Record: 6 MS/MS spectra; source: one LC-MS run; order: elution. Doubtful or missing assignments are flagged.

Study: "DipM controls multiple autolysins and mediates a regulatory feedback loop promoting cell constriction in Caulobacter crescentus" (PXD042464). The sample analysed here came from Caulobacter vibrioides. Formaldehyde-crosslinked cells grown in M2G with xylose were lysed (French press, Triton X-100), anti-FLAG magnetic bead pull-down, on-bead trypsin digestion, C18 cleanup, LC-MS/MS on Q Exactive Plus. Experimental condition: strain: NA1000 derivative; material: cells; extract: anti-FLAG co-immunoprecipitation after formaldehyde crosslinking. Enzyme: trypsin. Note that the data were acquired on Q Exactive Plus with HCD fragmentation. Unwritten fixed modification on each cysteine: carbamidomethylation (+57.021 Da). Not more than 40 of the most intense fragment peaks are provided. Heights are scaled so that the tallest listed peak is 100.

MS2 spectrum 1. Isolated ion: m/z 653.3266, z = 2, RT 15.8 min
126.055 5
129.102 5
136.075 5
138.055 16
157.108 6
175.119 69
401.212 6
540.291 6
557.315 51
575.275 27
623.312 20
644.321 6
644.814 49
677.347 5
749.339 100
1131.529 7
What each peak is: 175.119: y1; 557.315: y4; 575.275: y10++; 749.339: b7; 1131.529: b10; 157.108: y1-H2O; 540.291: y4-NH3; 644.321: parent-H2O++; 644.814: parent-NH3++
Assignment: RGFAAMDPERR
Assignment confidence: fairly confident, 90%
Close rivals: nothing close

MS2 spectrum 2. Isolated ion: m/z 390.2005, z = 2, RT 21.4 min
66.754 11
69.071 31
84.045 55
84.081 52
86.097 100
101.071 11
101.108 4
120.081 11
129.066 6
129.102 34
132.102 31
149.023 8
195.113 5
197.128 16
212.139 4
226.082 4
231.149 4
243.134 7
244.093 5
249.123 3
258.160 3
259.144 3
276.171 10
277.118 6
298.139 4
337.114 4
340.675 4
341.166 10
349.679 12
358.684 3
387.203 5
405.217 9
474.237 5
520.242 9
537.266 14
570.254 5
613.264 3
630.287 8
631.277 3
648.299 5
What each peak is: 129.066: b2; 129.102: y1-H2O; 520.242: y4-H2O; 101.071: a2; 84.045: immonium E-H2O; 84.081: immonium K-NH3; 86.097: immonium L/I; 101.108: immonium K; 120.081: immonium F
Assignment: AGLFEDK
Assignment confidence: tentative, 40%
Close rivals: something else [tentative, 60%]

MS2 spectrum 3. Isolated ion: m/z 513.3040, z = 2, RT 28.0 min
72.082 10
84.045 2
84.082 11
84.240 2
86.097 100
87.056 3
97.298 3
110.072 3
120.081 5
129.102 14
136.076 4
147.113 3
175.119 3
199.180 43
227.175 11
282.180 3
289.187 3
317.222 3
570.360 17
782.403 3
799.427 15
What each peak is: 147.113: y1; 289.187: y3; 570.360: y6; 799.427: y8; 227.175: b2; 129.102: y1-H2O; 782.403: y8-NH3; 199.180: a2; 282.180: PAL internal; 84.082: immonium K-NH3; 86.097: immonium L/I; 87.056: immonium N
Assignment: LLNDPALAAK
Assignment confidence: fairly confident, 90%
Close rivals: nothing close

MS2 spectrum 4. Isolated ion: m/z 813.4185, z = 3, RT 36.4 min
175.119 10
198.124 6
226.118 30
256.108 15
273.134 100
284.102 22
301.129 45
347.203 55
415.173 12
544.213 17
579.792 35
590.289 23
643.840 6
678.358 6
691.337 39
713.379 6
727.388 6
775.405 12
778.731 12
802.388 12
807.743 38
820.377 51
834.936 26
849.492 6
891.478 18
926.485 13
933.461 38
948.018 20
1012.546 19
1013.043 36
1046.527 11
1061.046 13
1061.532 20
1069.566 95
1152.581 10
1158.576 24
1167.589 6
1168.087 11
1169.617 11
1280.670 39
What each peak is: 175.119: y1; 347.203: y3; 590.289: y6; 691.337: y7; 820.377: y8; 933.461: y9; 1061.532: y10; 1158.576: y11; 579.792: y11++; 643.840: y12++; 834.936: y15++; 891.478: y16++; 948.018: y17++; 1012.546: y18++; 1069.566: y19++; 713.379: y19+++; 775.405: y20+++; 301.129: b2; 415.173: b3; 544.213: b4; 926.485: b7; 1152.581: b9; 1280.670: b10; 1046.527: b18++; 1061.046: y19-NH3++; 284.102: b2-NH3; 273.134: a2; 807.743: parent-NH3+++; 198.124: PQ-CO internal; 226.118: PQ internal; 1013.043: y18++ iso1
Assignment: NWNELIRPEKPQIETGADATR
Assignment confidence: confident, 99%
Close rivals: nothing close

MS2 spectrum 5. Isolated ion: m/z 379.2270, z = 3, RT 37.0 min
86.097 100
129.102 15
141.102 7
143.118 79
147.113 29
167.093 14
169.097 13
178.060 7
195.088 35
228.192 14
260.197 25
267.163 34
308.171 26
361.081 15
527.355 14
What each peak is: 147.113: y1; 260.197: y2; 527.355: y5; 129.102: y1-H2O; 143.118: a2; 141.102: PA-CO internal; 167.093: GH-CO internal; 169.097: PA internal; 195.088: GH internal; 308.171: IGH internal; 86.097: immonium L/I
Assignment: GIGHLMPAVIK
Assignment confidence: fairly confident, 90%
Close rivals: nothing close

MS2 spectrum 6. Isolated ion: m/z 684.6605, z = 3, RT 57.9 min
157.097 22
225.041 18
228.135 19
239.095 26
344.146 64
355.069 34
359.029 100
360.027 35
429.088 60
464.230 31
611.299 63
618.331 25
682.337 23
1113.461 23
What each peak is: 464.230: y4; 611.299: y5; 682.337: y6; 1113.461: y10; 157.097: b2; 344.146: IDD internal
Assignment: GVIDDIVQVSNDDAFAM(ox)AR
Assignment confidence: fairly confident, 90%
Close rivals: nothing close